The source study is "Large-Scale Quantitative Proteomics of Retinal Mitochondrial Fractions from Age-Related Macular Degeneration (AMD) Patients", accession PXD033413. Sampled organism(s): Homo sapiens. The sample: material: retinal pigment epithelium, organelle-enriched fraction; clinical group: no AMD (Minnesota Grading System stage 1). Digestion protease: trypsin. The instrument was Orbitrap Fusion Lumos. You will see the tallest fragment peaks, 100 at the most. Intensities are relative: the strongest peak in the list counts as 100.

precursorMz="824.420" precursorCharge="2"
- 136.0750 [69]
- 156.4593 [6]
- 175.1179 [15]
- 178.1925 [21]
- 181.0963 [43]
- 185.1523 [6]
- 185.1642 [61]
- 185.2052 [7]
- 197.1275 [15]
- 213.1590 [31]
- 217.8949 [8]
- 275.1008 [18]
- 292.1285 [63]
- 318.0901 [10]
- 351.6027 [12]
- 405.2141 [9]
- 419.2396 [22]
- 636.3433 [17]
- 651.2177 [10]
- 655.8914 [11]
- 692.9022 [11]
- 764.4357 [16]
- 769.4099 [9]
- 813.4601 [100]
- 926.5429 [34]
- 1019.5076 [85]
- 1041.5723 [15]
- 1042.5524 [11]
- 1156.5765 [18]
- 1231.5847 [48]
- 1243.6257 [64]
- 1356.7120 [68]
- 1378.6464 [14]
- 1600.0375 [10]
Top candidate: YQLSDDLPSPLPFR, probability 99%
Molecular formula: C76H114N18O23
Theoretical neutral mass: 1646.8304 Da
Bond coverage: 7 of 13
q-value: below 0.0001
Source protein: AP-4 complex subunit mu-1 (AP4M1, O00189)
Protein positions: 284-297
Neutral mass: 1646.825 Da
Residues the ladder does not order: Y1-Q2, S4-D5, P8-L11, P12-F13
Marked peaks:
- 136.0750: Imm-Y
- 175.1179: y1
- 275.1008: b2-17
- 292.1285: b2
- 318.0901: internal-SDD
- 405.2141: b3
- 419.2396: y3
- 813.4601: y7
- 926.5429: y8
- 1041.5723: y9
- 1243.6257: y11
- 1356.7120: y12